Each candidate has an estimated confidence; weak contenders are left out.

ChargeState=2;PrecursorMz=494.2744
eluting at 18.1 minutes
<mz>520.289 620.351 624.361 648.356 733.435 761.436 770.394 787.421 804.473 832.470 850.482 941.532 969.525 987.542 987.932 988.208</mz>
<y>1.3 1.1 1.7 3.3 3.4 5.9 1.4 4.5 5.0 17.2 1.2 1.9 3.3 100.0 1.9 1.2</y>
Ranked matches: {"SLYRQLAH": 0.99}
Mods: none | Formula: C44H70N14O12 | Mass error: +4.5 ppm | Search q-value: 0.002 | Protein: Alpha-1-antitrypsin (SERPINA1, P01009) | Residues: 60-67 | Organism: Homo sapiens | Neutral mass: 986.534 Da
Assignments: 520.289 [b4] | 620.351 [a5] | 624.361 [y5] | 648.356 [b5] | 733.435 [a6] | 761.436 [b6] | 770.394 [y6-NH3] | 787.421 [y6] | 804.473 [a7] | 832.470 [b7] | 987.542 [p]

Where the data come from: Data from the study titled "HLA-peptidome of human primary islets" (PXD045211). The sample was obtained from Homo sapiens. Conditions of this sample: material: pancreatic islets; clinical group: non-diabetic donor; treatment: none (untreated); extract: HLA class I-bound peptides (W6/32 immunoprecipitation). No digest: the peptides were measured without adding a protease. The instrument used was timsTOF SCP.